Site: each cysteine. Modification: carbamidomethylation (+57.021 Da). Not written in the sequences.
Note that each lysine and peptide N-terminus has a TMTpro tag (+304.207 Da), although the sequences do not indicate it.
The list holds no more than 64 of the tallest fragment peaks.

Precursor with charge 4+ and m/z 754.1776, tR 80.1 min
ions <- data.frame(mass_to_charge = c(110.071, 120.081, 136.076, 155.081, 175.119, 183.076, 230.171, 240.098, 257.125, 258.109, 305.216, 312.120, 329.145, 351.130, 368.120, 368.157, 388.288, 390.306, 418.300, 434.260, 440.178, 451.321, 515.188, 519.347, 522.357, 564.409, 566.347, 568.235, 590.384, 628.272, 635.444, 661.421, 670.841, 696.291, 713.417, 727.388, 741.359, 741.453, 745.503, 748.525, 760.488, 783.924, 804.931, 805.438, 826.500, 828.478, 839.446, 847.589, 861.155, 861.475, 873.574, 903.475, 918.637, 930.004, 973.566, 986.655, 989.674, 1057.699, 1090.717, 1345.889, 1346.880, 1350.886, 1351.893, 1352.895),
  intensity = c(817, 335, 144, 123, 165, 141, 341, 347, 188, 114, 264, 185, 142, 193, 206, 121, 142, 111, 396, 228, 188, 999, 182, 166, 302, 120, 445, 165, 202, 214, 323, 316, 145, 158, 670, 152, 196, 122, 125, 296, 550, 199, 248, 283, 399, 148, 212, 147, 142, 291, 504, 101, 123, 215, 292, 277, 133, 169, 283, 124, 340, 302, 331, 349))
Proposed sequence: EPPLSLTIHLTSPVVREEMEK
Estimated confidence: 0.90
Modifications: only the fixed ones | Theoretical neutral mass: 3012.6815 Da | Explained intensity: 22% | Cleavages seen: 7 of 20 | Neutral mass: 3012.681 Da | Order not shown by the fragments: P2-L4, L6-I8, T11-E20
Assignments: [(451.321, "y(1)"), (804.931, "y(11)++"), (861.475, "y(12)++"), (930.004, "y(13)++"), (434.260, "b(1)"), (741.453, "b(4)"), (828.478, "b(5)"), (110.071, "imm(H)"), (305.216, "cleaved tag"), (805.438, "y(11)++ 13C")]

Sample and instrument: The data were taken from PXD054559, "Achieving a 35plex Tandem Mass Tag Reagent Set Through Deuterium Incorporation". Biological source: Homo sapiens. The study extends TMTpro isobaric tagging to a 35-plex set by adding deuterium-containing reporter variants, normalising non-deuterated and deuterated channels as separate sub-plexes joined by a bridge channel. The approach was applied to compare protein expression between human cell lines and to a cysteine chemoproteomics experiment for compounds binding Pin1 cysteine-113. The sample: material: cells. The proteins were cleaved with trypsin. How were the ions fragmented? By HCD.